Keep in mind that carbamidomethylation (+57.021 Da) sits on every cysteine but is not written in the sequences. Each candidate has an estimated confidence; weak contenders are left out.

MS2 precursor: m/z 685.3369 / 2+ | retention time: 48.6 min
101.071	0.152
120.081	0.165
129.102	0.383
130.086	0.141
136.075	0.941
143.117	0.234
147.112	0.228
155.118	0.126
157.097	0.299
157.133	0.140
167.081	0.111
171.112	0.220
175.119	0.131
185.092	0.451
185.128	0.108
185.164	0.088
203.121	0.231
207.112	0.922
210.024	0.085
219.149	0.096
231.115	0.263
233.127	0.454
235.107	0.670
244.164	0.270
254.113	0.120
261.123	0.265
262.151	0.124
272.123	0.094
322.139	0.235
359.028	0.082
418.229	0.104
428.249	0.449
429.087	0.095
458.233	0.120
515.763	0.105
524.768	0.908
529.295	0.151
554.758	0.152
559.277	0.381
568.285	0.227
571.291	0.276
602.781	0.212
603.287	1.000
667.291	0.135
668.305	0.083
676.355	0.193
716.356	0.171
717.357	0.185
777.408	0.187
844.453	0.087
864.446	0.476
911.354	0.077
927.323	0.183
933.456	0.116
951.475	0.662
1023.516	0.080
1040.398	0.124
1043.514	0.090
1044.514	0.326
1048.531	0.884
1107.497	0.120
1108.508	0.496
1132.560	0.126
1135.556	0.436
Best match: AYSPSSTFTPSPK (99%)
Chemical formula: C62H92N14O21
Mass error: +2.3 ppm
Intensity explained: 58%
Bonds covered: 9 of 12
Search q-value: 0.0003
Neutral mass: 1368.659 Da
Assignments:
136.08	Y immonium
207.11	a2
524.77	y10++
1048.53	y10
235.11	b2
951.48	y9
864.45	y8
185.09	int SP
428.25	y4
1135.56	y11
129.10	y1-H2O
559.28	y11-H2O++
157.10	int SP-CO
244.16	y2
322.14	b3
147.11	y1
568.29	y11++
777.41	y7
120.08	F immonium
529.30	y5
130.09	y1-NH3
254.11	int SPS-H2O
933.46	y9-H2O
167.08	int SP-H2O
515.76	y10-H2O++
272.12	int SPS

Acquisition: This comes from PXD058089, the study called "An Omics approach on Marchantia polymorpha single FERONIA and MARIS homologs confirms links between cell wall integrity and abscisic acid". Sample organism: Marchantia polymorpha. Conditions of this sample: run type: fraction series; material: thallus with rhizoids; pooled conditions: Tak-1, Tak-2, Mpfer-1, Mpmri-1; extract: strong cation exchange fractionation; fraction: SCX fraction 5. Protein digestion was performed with trypsin. The peptide ions were fragmented by HCD; the mass spectrometer was Q Exactive Plus.